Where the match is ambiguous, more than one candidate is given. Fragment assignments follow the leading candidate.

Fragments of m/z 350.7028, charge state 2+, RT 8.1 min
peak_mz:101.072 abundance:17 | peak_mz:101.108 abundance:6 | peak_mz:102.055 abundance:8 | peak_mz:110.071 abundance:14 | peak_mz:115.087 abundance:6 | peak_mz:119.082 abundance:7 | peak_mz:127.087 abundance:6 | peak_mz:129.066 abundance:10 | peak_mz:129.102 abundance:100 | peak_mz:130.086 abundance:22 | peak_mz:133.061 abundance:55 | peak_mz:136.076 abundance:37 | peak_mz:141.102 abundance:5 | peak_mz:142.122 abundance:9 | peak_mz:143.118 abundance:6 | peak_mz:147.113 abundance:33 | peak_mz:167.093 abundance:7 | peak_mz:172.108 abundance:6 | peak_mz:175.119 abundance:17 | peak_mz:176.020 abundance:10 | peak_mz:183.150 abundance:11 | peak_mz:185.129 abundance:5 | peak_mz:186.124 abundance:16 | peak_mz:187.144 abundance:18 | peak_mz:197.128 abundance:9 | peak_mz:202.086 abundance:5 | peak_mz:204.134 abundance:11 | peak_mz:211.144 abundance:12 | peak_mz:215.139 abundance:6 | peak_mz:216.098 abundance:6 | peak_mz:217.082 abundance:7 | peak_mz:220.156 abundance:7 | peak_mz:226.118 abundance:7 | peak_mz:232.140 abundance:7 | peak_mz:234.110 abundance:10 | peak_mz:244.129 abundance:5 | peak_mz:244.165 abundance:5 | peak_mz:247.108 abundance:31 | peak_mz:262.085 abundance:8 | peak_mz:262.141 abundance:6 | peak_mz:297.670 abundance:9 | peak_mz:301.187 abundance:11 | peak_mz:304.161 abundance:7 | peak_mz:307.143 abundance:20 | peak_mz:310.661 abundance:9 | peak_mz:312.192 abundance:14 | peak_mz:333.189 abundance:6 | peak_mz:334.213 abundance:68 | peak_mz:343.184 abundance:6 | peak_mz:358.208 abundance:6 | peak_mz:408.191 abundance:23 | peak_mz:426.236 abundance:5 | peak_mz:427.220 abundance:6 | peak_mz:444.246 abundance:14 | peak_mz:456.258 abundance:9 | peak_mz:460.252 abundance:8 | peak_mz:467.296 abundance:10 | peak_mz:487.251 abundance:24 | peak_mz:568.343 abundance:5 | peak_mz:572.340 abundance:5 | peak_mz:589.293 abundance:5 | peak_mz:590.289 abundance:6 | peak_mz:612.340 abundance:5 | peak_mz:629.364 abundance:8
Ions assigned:
* 133.06 = y1
* 234.11 = y2
* 444.25 = y4
* 572.34 = y5
* 629.36 = y6
* 129.07 = b2
* 467.30 = b5
* 568.34 = b6
* 216.10 = y2-18
* 217.08 = y2-17
* 426.24 = y4-18
* 427.22 = y4-17
* 612.34 = y6-17
* 101.07 = a2
* 101.11 = immonium K
Potential peptides:
1) AGKPLTN (probable)
Modifications: none
Monoisotopic mass: 699.3915 Da
Backbone bonds with an ion: 5 of 6
Precursor neutral mass: 699.391 Da

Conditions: Digestion of the proteins employed trypsin. The instrument used was Q Exactive.